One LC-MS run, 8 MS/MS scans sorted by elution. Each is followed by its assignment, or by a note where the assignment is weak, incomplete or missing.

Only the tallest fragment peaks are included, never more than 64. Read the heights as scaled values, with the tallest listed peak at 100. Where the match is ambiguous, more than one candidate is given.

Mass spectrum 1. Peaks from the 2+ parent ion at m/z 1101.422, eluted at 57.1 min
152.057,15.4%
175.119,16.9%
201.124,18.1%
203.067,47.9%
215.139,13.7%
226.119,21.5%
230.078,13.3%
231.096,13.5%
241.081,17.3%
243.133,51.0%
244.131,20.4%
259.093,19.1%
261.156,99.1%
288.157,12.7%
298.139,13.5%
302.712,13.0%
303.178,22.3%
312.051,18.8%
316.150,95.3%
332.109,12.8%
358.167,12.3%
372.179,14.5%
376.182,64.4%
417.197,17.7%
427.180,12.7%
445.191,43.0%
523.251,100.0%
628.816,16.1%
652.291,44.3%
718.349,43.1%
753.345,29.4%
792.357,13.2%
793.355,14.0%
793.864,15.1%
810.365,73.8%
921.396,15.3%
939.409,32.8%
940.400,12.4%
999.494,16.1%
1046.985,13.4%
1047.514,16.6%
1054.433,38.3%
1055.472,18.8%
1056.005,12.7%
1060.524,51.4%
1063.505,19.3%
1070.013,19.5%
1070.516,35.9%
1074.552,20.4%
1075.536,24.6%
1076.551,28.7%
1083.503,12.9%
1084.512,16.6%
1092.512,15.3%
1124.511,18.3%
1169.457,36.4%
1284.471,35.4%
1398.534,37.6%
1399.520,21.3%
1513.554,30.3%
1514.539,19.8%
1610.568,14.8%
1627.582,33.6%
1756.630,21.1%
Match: SDLEENDNDDDEGTEFDNK via the M+1 peak [almost certain, 99%]
Mods: none
Species: Caenorhabditis elegans
Precursor neutral mass: 2200.829 Da (M+1 peak)
Peak identities: 261.156 (y(2)); 376.182 (y(3)); 523.251 (y(4)); 652.291 (y(5)); 753.345 (y(6)); 810.365 (y(7)); 939.409 (y(8)); 1054.433 (y(9)); 1169.457 (y(10)); 1284.471 (y(11)); 1398.534 (y(12)); 1513.554 (y(13)); 1627.582 (y(14)); 1756.630 (y(15)); 203.067 (b(2)); 316.150 (b(3)); 445.191 (b(4)); 244.131 (y(2)-17); 358.167 (y(3)-18); 792.357 (y(7)-18); 921.396 (y(8)-18); 1610.568 (y(14)-17); 298.139 (b(3)-18); 427.180 (b(4)-18); 288.157 (a(3)); 417.197 (a(4)); 215.139 (int. LE-28); 230.078 (int. ND); 231.096 (int. TE); 241.081 (int. EE-18); 243.133 (int. LE); 259.093 (int. EE); 372.179 (int. LEE); 793.355 (y(7)-18 isotope)

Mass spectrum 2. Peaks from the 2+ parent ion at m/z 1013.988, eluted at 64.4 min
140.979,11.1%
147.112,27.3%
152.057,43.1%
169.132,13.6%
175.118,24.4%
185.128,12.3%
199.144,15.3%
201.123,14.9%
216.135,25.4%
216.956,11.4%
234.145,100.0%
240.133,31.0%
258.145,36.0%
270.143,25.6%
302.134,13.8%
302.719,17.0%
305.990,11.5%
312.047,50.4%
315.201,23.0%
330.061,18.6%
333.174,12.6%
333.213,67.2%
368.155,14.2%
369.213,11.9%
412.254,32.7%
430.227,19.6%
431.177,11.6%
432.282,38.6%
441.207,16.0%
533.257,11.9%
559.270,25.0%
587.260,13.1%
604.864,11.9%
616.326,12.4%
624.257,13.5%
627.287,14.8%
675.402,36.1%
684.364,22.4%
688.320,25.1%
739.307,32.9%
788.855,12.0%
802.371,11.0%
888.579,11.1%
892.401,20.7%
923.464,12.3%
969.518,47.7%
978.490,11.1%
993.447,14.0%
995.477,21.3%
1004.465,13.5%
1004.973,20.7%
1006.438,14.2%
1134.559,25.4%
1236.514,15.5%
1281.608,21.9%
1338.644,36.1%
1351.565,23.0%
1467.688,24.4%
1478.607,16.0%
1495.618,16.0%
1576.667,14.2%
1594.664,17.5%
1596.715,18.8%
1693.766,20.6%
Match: KETAEEGFTNEDGSVVVSK via the M+1 peak [almost certain, 99%]
Mods: none
Species: Caenorhabditis elegans
Precursor neutral mass: 2025.961 Da (M+1 peak)
Peak identities: 147.112 (y(1)); 234.145 (y(2)); 333.213 (y(3)); 432.282 (y(4)); 675.402 (y(7)); 1134.559 (y(11)); 1281.608 (y(12)); 1338.644 (y(13)); 1467.688 (y(14)); 1596.715 (y(15)); 258.145 (b(2)); 430.227 (b(4)); 559.270 (b(5)); 688.320 (b(6)); 892.401 (b(8)); 993.447 (b(9)); 1236.514 (b(11)); 1351.565 (b(12)); 1495.618 (b(14)); 1594.664 (b(15)); 1693.766 (b(16)); 216.135 (y(2)-18); 315.201 (y(3)-18); 240.133 (b(2)-18); 1478.607 (b(14)-17); 739.307 (b(14)-18^2); 1576.667 (b(15)-18); 788.855 (b(15)-18^2); 1004.465 (precursor-18^2); 1004.973 (precursor-17^2); 199.144 (int. VV); 302.134 (int. ETA); 431.177 (int. ETAE)

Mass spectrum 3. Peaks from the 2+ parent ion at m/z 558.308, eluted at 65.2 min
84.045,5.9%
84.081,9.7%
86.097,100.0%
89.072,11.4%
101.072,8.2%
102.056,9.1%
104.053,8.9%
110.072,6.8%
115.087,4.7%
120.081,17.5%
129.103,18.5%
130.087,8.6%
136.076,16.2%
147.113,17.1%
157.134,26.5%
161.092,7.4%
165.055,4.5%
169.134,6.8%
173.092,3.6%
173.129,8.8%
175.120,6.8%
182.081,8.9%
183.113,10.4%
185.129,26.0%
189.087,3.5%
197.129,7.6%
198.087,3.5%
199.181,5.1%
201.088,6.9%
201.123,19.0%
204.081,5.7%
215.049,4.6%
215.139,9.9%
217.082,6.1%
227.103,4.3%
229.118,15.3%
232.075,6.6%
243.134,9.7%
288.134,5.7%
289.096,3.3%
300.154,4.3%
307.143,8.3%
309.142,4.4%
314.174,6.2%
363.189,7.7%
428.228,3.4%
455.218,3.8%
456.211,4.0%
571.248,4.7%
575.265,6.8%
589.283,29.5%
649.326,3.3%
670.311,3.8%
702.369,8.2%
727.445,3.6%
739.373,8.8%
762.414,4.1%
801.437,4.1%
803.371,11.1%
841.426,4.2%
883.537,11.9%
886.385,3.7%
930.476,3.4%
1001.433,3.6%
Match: LAEVLPESEK via the M+1 peak [almost certain, 99%]
Mods: none
Species: Caenorhabditis elegans
Precursor neutral mass: 1114.601 Da (M+1 peak)
Peak identities: 147.113 (y(1)); 363.189 (y(3)); 589.283 (y(5)); 702.369 (y(6)); 801.437 (y(7)); 930.476 (y(8)); 185.129 (b(2)); 314.174 (b(3)); 129.103 (y(1)-18); 130.087 (y(1)-17); 157.134 (a(2)); 300.154 (int. AEV); 84.045 (imm E-18); 84.081 (imm K-17); 86.097 (imm L/I); 102.056 (imm E)

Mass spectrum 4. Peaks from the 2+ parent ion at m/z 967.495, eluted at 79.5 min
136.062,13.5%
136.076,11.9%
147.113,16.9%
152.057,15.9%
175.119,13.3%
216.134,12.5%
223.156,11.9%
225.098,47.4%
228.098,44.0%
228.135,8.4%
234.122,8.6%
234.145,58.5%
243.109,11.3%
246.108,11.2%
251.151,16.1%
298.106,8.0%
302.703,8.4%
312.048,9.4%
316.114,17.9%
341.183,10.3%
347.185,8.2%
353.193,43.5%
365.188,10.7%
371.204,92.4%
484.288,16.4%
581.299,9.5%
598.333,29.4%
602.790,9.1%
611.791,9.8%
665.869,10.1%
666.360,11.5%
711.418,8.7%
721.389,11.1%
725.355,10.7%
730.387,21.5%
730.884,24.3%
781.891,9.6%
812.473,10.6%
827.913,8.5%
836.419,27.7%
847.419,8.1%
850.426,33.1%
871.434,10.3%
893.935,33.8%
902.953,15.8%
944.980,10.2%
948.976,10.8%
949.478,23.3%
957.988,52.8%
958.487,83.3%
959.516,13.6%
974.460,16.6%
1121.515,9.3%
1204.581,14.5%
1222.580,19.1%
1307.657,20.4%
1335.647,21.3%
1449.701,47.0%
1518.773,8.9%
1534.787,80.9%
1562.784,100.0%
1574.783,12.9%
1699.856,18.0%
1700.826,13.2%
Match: GSTIDESQRFTINLHSK via the M+1 peak [almost certain, 99%]
Mods: none
Species: Caenorhabditis elegans
Precursor neutral mass: 1932.975 Da (M+1 peak)
Peak identities: 147.113 (y(1)); 234.145 (y(2)); 371.204 (y(3)); 484.288 (y(4)); 598.333 (y(5)); 711.418 (y(6)); 812.473 (y(7)); 959.516 (y(8)); 665.869 (y(11)^2); 730.387 (y(12)^2); 1574.783 (y(13)); 246.108 (b(3)); 974.460 (b(9)); 1121.515 (b(10)); 1222.580 (b(11)); 611.791 (b(11)^2); 1335.647 (b(12)); 1449.701 (b(13)); 725.355 (b(13)^2); 1562.784 (b(14)); 781.891 (b(14)^2); 1699.856 (b(15)); 850.426 (b(15)^2); 893.935 (b(16)^2); 216.134 (y(2)-18); 353.193 (y(3)-18); 581.299 (y(5)-17); 721.389 (y(12)-18^2); 228.098 (b(3)-18); 341.183 (b(4)-18); 1204.581 (b(11)-18); 602.790 (b(11)-18^2); 1307.657 (a(12)); 1534.787 (a(14)); 957.988 (precursor-18^2); 958.487 (precursor-17^2); 223.156 (int. LH-28); 225.098 (int. HS); 228.135 (int. IN); 251.151 (int. LH); 730.884 (y(12)^2 isotope)

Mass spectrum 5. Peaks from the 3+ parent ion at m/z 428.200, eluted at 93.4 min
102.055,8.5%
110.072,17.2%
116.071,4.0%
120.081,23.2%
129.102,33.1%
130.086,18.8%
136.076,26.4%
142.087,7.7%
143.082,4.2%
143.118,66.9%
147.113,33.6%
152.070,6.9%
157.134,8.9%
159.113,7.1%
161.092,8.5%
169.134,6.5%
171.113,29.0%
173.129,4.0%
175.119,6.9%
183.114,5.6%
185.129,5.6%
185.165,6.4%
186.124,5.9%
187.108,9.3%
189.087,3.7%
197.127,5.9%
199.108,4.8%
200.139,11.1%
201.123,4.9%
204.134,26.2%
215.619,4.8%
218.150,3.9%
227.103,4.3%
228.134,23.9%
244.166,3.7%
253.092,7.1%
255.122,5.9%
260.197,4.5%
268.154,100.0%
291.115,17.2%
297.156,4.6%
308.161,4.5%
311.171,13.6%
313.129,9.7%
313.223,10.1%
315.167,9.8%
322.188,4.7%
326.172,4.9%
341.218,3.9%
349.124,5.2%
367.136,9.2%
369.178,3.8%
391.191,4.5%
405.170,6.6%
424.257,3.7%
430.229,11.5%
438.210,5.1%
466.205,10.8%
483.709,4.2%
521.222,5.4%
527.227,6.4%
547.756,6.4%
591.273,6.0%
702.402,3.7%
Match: TSALVDLDPEGK with a calcium ion in place of two protons (+37.947 Da); the site is not settled [about even, 40%]
Precursor neutral mass: 1281.578 Da
Peak identities: 147.113 (y(1)); 204.134 (y(2)); 430.229 (y(4)); 215.619 (y(4)^2); 547.756 (y(10)^2); 591.273 (y(11)^2); 189.087 (b(2)); 129.102 (y(1)-18); 130.086 (y(1)-17); 186.124 (y(2)-18); 187.108 (y(2)-17); 315.167 (y(3)-18); 161.092 (a(2)); 102.055 (imm E)

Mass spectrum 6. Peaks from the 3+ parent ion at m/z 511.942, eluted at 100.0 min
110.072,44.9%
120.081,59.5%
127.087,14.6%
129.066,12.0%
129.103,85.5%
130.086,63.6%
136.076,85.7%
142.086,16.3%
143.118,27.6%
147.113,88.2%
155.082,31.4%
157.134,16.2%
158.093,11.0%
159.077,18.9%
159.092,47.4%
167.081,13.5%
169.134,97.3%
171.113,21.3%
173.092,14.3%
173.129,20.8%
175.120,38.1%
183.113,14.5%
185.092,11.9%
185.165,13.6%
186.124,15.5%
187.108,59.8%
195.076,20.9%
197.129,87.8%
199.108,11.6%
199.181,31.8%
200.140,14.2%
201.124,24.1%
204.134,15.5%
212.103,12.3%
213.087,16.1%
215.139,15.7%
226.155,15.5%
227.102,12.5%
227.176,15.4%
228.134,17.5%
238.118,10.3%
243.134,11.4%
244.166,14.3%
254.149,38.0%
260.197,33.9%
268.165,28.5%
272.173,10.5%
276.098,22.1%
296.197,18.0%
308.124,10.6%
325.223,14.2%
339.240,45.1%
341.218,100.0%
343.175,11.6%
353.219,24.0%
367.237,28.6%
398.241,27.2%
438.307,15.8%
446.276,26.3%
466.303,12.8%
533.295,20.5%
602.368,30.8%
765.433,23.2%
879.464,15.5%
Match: NPGTVK(cm)NYGVWLK [more likely than not, 75%]
Precursor neutral mass: 1532.804 Da
Peak identities: 147.113 (y(1)); 260.197 (y(2)); 446.276 (y(3)); 602.368 (y(5)); 765.433 (y(6)); 879.464 (y(7)); 533.295 (y(8)^2); 212.103 (b(2)); 129.103 (y(1)-18); 130.086 (y(1)-17); 195.076 (b(2)-17); 343.175 (int. GVW); 136.076 (imm Y); 159.092 (imm W)

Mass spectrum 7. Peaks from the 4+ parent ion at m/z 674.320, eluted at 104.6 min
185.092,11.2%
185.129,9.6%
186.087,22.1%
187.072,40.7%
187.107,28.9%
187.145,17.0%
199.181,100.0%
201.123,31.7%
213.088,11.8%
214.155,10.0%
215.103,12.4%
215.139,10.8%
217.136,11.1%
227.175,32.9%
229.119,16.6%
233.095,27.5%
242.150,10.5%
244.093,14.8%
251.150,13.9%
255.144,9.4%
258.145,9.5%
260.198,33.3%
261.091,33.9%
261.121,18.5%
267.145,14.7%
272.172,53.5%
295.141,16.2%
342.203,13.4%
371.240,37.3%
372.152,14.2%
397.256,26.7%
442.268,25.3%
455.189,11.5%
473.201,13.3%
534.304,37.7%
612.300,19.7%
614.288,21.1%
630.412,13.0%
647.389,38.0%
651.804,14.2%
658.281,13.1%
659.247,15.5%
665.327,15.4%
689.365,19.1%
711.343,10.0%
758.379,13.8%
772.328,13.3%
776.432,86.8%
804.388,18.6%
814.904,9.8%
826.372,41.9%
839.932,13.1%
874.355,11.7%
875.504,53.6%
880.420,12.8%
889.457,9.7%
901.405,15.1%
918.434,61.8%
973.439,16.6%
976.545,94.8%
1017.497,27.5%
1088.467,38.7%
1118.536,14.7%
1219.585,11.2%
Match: IIDVERNPDFDC(cam)TTVNDYEHIK via the M+1 peak [highly likely, 90%]
Mods: carbamidomethylation on C12
Species: Caenorhabditis elegans
Precursor neutral mass: 2693.251 Da (M+1 peak)
Peak identities: 260.198 (y(2)); 397.256 (y(3)); 689.365 (y(5)); 804.388 (y(6)); 918.434 (y(7)); 1017.497 (y(8)); 1118.536 (y(9)); 1219.585 (y(10)); 227.175 (b(2)); 342.203 (b(3)); 255.144 (y(4)-17^2); 901.405 (y(7)-17); 199.181 (a(2))

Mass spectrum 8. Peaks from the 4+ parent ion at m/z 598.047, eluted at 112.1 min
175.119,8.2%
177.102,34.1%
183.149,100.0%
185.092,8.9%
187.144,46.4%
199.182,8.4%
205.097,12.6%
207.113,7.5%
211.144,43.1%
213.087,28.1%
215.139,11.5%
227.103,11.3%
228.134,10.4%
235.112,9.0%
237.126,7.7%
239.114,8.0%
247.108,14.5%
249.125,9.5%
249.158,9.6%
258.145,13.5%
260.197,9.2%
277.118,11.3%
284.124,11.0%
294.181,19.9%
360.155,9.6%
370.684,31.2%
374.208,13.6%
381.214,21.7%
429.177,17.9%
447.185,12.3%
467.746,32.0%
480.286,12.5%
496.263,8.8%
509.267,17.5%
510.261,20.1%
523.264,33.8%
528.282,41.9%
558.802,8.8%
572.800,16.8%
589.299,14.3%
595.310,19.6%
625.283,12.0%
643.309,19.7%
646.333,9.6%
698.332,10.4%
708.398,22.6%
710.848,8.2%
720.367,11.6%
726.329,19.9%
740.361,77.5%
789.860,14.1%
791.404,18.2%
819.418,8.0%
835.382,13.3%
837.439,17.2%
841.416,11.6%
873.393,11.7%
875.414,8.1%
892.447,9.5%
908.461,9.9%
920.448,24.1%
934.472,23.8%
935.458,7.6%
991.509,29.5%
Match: PIYTAPHQHVFEQTPDFSFK [almost certain, 99%]
Mods: none
Species: Caenorhabditis elegans
Precursor neutral mass: 2388.159 Da
Peak identities: 294.181 (y(2)); 381.214 (y(3)); 528.282 (y(4)); 643.309 (y(5)); 740.361 (y(6)); 370.684 (y(6)^2); 841.416 (y(7)); 211.144 (b(2)); 374.208 (b(3)); 908.461 (b(8)); 523.264 (b(9)^2); 572.800 (b(10)^2); 646.333 (b(11)^2); 710.848 (b(12)^2); 183.149 (a(2)); 185.092 (int. PD-28); 213.087 (int. PD); 249.125 (int. FE-28); 277.118 (int. FE); 360.155 (int. PDF); 447.185 (int. PDFS)

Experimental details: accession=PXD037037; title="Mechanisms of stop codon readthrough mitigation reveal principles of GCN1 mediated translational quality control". The study covers Caenorhabditis elegans and Homo sapiens. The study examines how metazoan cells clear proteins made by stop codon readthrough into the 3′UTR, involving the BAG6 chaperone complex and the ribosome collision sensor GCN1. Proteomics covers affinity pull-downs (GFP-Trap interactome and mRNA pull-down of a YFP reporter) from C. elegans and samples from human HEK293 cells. The enzyme used for digestion was trypsin. Mass spectrometer Q Exactive HF, fragmentation HCD.